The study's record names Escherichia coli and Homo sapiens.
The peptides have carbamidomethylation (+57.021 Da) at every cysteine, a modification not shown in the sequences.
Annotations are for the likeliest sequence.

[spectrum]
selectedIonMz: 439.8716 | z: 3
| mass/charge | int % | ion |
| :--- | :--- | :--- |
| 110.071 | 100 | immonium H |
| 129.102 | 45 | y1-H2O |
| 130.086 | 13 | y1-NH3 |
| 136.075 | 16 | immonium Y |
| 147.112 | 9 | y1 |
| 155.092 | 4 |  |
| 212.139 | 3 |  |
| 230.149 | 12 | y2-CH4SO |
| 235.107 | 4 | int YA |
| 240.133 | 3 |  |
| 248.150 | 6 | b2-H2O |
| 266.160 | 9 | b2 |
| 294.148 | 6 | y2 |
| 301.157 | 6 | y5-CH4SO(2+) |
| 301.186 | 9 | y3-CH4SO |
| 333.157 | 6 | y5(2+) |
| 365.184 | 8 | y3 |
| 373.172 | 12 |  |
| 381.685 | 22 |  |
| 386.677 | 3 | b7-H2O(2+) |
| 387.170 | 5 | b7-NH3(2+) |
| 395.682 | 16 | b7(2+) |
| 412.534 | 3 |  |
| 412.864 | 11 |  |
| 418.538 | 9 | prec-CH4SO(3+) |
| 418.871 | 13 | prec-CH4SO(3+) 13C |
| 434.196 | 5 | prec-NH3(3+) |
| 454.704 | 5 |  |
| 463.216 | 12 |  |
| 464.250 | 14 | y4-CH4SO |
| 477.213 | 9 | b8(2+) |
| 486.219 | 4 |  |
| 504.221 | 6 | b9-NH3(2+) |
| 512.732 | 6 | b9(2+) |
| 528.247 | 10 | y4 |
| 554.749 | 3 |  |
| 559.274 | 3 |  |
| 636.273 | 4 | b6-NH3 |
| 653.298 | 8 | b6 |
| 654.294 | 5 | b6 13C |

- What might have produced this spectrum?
  HKESGNHYAM(ox)K
Estimated confidence: firm, 99%

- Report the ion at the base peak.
  Assignment for m/z 110.071: immonium H, i.e. the immonium ion of histidine.

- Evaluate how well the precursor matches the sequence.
  m/z (calc) = 439.8717; error = -0.2 ppm.